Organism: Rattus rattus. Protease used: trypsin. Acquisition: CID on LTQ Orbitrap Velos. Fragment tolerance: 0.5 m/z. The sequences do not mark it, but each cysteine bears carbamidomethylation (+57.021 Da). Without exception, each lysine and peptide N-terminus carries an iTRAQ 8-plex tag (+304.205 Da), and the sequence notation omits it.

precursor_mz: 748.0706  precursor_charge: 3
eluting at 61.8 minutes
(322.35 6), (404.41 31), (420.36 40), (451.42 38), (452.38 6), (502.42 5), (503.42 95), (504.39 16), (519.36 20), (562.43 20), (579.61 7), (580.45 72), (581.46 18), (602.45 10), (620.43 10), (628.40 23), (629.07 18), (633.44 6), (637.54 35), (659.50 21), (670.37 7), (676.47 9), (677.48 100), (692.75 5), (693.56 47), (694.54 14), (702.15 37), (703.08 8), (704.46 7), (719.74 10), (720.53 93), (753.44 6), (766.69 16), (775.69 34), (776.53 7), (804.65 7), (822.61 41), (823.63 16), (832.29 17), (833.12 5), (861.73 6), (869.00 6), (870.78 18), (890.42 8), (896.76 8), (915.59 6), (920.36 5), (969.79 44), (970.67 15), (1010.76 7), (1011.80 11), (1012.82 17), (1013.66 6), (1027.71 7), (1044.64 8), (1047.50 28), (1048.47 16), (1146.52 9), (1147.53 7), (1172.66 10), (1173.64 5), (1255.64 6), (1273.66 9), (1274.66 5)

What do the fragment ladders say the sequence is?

The neutral mass calculated from the precursor m/z 748.0706 and charge 3+ is 2241.190 Da.

Start at 19.018 (water plus a proton) and follow the y series from the C-terminus:
y1 451.42: +432.40 = K(+304.21)
y2 580.45: +129.03 = E
y3 693.56: +113.11 = L/I
y4 822.61: +129.05 = E
y5 969.79: +147.18 = F
From the last y ion up to MH+: 1272.41 = a stretch that the mass alone does not identify

b ions read from the N-terminal end; the starting point is a proton (1.007):
b1 404.41: +403.40 = V with the terminal +304.21
b2 503.42: +99.01 = V
b(n) 915.59: +412.17 = a stretch that the mass alone does not identify
b(n) 1044.64: +129.05 = E
b(n) 1172.66: +128.02 = Q
b(n) 1273.66: +101.00 = T

Reading, N- to C-terminus: VV(412.17 Da)EQTFELEK (unresolved stretches are given as masses). I and L are not distinguished.

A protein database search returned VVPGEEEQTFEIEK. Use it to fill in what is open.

412.17: PGEE, 412.159 by calculation
The whole peptide comes to 2241.199 Da, against 2241.190 measured.

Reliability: almost certain, 99%
Assigned peaks: {"451.42": "y1", "580.45": "y2", "693.56": "y3", "822.61": "y4", "969.79": "y5", "870.78": "y12^2", "920.36": "y13^2", "404.41": "b1", "503.42": "b2", "915.59": "b6", "1044.64": "b7", "1172.66": "b8", "1273.66": "b9", "637.54": "b9^2", "775.69": "b11^2", "832.29": "b12^2", "896.76": "b13^2", "562.43": "y2-18", "676.47": "y3-17", "804.65": "y4-18", "628.40": "b9-18^2", "702.15": "b10-18^2", "766.69": "b11-18^2", "452.38": "y1 M+1", "504.39": "b2 M+1", "581.46": "y2 M+1", "694.54": "y3 M+1", "823.63": "y4 M+1", "970.67": "y5 M+1", "1173.64": "b8 M+1", "1274.66": "b9 M+1"}